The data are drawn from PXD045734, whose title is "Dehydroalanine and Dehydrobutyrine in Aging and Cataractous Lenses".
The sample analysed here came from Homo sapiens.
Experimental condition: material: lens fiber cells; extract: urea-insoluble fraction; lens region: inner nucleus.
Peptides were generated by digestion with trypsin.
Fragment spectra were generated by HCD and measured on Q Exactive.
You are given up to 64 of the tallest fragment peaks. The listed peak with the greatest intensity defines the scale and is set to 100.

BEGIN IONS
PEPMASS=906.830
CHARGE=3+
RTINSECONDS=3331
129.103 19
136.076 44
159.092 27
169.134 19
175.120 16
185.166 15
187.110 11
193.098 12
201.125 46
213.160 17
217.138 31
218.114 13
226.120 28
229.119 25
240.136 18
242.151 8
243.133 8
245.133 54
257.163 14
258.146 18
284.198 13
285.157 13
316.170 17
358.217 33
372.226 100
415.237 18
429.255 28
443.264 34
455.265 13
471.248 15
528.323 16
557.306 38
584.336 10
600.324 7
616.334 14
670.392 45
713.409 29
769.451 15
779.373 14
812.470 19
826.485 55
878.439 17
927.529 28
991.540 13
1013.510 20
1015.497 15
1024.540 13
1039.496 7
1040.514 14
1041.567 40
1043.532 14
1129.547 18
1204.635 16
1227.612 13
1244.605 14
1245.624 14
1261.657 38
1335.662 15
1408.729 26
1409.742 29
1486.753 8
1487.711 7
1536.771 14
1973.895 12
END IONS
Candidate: LMLAVGGAVLGSLQFGYNTGVINAPQK (0.99)
Mods: none
Chemical formula: C123H200N32O35S
Calculated monoisotopic mass: 2717.4575 Da
Explained intensity: 68%
Cleavages seen: 16 of 26
Organism: Homo sapiens
Neutral mass: 2717.468 Da
Assigned peaks:
m/z 372.226: y3
m/z 826.485: y8
m/z 245.133: b2
m/z 201.125: int SL
m/z 670.392: y6
m/z 136.076: imm Y
m/z 1041.567: y10
m/z 1261.657: y12
m/z 557.306: y5
m/z 443.264: y4
m/z 358.217: b3
m/z 217.138: a2
m/z 713.409: b8
m/z 1409.742: y13 M+1
m/z 927.529: y9
m/z 226.120: int PQ
m/z 429.255: b4
m/z 1408.729: y13
m/z 129.103: y1-H2O
m/z 812.470: b9
m/z 258.146: y2-NH3
m/z 415.237: int MLAV
m/z 213.160: int VL
m/z 316.170: int MLA
m/z 1204.635: y11
m/z 528.323: b5
m/z 185.166: int VL-CO
m/z 257.163: y2-H2O
m/z 455.265: y9-H2O^2
m/z 285.157: int AVGG
m/z 1024.540: y10-NH3
m/z 284.198: int LAV
m/z 242.151: int LQ